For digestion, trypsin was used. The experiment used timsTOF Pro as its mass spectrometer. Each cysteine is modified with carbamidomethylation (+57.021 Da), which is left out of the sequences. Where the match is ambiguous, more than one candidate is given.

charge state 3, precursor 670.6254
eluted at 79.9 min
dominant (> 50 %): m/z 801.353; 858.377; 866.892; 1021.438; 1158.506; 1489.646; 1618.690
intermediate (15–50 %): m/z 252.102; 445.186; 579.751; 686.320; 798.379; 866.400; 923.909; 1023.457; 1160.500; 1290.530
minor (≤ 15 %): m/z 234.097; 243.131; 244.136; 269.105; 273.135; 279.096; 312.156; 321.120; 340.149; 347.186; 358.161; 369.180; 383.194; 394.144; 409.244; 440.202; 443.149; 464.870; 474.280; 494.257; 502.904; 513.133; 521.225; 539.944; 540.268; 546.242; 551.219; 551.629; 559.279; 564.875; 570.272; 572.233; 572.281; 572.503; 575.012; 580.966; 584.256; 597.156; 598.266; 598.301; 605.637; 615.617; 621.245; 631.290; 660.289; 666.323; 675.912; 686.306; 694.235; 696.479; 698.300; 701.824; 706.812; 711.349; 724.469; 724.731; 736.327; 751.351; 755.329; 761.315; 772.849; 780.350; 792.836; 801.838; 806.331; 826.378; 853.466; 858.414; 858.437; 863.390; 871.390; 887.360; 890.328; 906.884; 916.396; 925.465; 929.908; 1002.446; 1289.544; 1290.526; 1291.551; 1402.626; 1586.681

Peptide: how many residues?
Residues: 16.

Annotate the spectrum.
572.281  y4
686.320  y5
801.353  y6
858.377  y7
1021.438  y8
1158.506  y9
579.751  y9^2+
1289.544  y10
1402.626  y11
701.824  y11^2+
1489.646  y12
1618.690  y13
866.400  y14^2+
923.909  y15^2+
279.096  b2
521.225  b4
244.136  y2-18
736.327  y12-18^2+
269.105  int(MH)
340.149  int(DLE-18)
358.161  int(DLE)

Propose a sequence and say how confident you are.
YDLESIMHYGDNYFSR 99%